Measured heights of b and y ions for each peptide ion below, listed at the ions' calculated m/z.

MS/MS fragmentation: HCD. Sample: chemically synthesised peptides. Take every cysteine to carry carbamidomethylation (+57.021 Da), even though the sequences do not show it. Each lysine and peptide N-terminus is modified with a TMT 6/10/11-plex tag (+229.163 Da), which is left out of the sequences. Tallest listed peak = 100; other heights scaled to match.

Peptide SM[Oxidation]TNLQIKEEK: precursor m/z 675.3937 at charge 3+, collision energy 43
```
317.202 → 83 [b1]
376.276 → 100 [y1]
464.238 → 9 [b2]
496.313 → 24 [y4^2]
505.318 → 60 [y2]
552.855 → 23 [y5^2]
565.285 → 2 [b3]
616.884 → 16 [y6^2]
634.361 → 55 [y3]
673.426 → 14 [y7^2]
679.328 → 10 [b4]
730.448 → 59 [y8^2]
780.972 → 13 [y9^2]
824.953 → 3 [b10^2]
920.471 → 5 [b6]
991.619 → 20 [y4]
1104.703 → 10 [y5]
1232.761 → 6 [y6]
1648.898 → 2 [b10]
```

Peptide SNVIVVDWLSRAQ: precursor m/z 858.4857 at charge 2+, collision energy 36
```
147.076 → 2 [y1]
218.114 → 1 [y2]
317.202 → 16 [b1]
374.215 → 2 [y3]
431.245 → 29 [b2]
461.247 → 5 [y4]
530.314 → 38 [b3]
574.331 → 5 [y5]
643.398 → 42 [b4]
742.466 → 29 [b5]
749.933 → 12 [b11^2]
760.410 → 100 [y6]
785.451 → 2 [b12^2]
841.534 → 14 [b6]
875.437 → 9 [y7]
956.561 → 62 [b7]
974.505 → 12 [y8]
1073.574 → 19 [y9]
1142.641 → 6 [b8]
1186.658 → 19 [y10]
1255.725 → 2 [b9]
1285.726 → 6 [y11]
1399.769 → 7 [y12]
```

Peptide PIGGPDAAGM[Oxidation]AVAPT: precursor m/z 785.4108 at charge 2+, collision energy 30
```
288.155 → 100 [y3]
440.307 → 9 [b2]
497.328 → 3 [b3]
554.350 → 6 [b4]
651.403 → 1 [b5]
766.430 → 18 [b6]
837.467 → 13 [b7]
908.504 → 17 [b8]
965.525 → 22 [b9]
1112.561 → 15 [b10]
1282.666 → 29 [b12]
```

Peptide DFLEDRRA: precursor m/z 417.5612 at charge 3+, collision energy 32
```
201.632 → 83 [y3^2]
246.156 → 6 [y2]
259.146 → 100 [y4^2]
323.667 → 2 [y5^2]
345.197 → 54 [b1]
380.209 → 3 [y6^2]
402.257 → 7 [y3]
453.743 → 54 [y7^2]
492.266 → 85 [b2]
503.264 → 5 [b6^2]
517.284 → 1 [y4]
605.350 → 28 [b3]
734.392 → 22 [b4]
849.419 → 18 [b5]
```

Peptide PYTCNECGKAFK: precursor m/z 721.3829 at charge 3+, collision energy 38
```
327.223 → 6 [b1]
376.276 → 100 [y1]
476.323 → 16 [y4^2]
490.286 → 52 [b2]
504.834 → 27 [y5^2]
523.344 → 60 [y2]
584.849 → 58 [y6^2]
591.334 → 34 [b3]
594.381 → 71 [y3]
649.371 → 15 [y7^2]
706.392 → 20 [y8^2]
751.365 → 15 [b4]
784.884 → 37 [b9^2]
786.407 → 38 [y9^2]
820.402 → 34 [b10^2]
836.931 → 56 [y10^2]
865.408 → 21 [b5]
893.936 → 21 [b11^2]
918.463 → 19 [y11^2]
1008.661 → 15 [y5]
1154.481 → 5 [b7]
1168.691 → 10 [y6]
1211.502 → 6 [b8]
1297.734 → 4 [y7]
1411.777 → 5 [y8]
```

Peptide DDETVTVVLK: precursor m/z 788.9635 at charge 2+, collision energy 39
```
345.197 → 100 [b1]
376.276 → 34 [y1]
460.224 → 20 [b2]
489.360 → 16 [y2]
588.428 → 9 [y3]
589.267 → 10 [b3]
687.497 → 3 [y4]
690.314 → 11 [b4]
788.544 → 5 [y5]
887.613 → 1 [y6]
890.430 → 9 [b6]
989.499 → 4 [b7]
1088.567 → 4 [b8]
1201.651 → 1 [b9]
1232.730 → 2 [y9]
```

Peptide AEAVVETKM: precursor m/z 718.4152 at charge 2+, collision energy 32
```
301.207 → 38 [b1]
430.250 → 65 [b2]
501.287 → 75 [b3]
507.316 → 26 [y2]
600.355 → 100 [b4]
608.364 → 60 [y3]
643.890 → 95 [b8^2]
699.424 → 69 [b5]
737.406 → 63 [y4]
828.466 → 73 [b6]
836.475 → 90 [y5]
929.514 → 26 [b7]
935.543 → 50 [y6]
1006.580 → 71 [y7]
1135.623 → 52 [y8]
```